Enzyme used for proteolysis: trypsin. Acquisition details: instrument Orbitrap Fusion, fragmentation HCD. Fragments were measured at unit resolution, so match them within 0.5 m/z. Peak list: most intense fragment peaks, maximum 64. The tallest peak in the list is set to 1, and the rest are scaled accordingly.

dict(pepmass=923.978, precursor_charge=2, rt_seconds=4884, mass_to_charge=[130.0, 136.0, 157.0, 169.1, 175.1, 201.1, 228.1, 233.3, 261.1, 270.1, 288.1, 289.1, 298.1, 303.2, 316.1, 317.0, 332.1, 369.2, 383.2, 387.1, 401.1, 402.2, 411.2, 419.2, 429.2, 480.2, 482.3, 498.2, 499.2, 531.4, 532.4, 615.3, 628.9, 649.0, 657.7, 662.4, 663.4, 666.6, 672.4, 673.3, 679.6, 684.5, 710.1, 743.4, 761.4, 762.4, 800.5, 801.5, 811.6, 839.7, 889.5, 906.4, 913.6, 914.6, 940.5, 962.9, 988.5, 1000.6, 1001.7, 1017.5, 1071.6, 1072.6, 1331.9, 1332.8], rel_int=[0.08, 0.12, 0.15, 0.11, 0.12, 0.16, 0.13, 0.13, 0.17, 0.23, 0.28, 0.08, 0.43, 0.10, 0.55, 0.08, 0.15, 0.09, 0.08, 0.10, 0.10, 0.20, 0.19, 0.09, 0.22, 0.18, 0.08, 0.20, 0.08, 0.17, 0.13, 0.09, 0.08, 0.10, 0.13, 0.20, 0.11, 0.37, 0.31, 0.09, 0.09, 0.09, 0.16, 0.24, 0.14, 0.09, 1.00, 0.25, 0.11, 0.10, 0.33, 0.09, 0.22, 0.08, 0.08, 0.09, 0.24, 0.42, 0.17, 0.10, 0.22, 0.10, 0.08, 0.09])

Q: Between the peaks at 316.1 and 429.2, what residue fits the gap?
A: Gap: 113.1 | Match: leucine or isoleucine (L/I) | Residue mass: 113.1

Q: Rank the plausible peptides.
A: EWLSPYASLGAGNVVQR
ID confidence: confident

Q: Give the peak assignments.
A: 175.1 = y1, 303.2 = y2, 402.2 = y3, 615.3 = y5, 672.4 = y6, 743.4 = y7, 800.5 = y8, 913.6 = y9, 1000.6 = y10, 1071.6 = y11, 666.6 = y13^2, 710.1 = y14^2, 316.1 = b2, 429.2 = b3, 157.0 = y1-H2O, 298.1 = b2-H2O, 411.2 = b3-H2O, 498.2 = b4-H2O, 288.1 = a2, 401.1 = a3, 906.4 = a8, 136.0 = imm Y, 499.2 = b4-H2O isotope, 673.3 = y6 isotope, 801.5 = y8 isotope, 914.6 = y9 isotope, 1001.7 = y10 isotope, 1072.6 = y11 isotope

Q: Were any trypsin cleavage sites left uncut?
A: Zero missed sites.

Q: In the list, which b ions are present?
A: b2 and b3.

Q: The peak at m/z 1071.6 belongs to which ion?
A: You are looking at y11 at m/z 1071.6, which corresponds to the last 11 residues (ASLGAGNVVQR), charge 1+.

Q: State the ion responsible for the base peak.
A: The identity of the m/z 800.5 peak is y8: the last 8 residues (GAGNVVQR), charge 1+.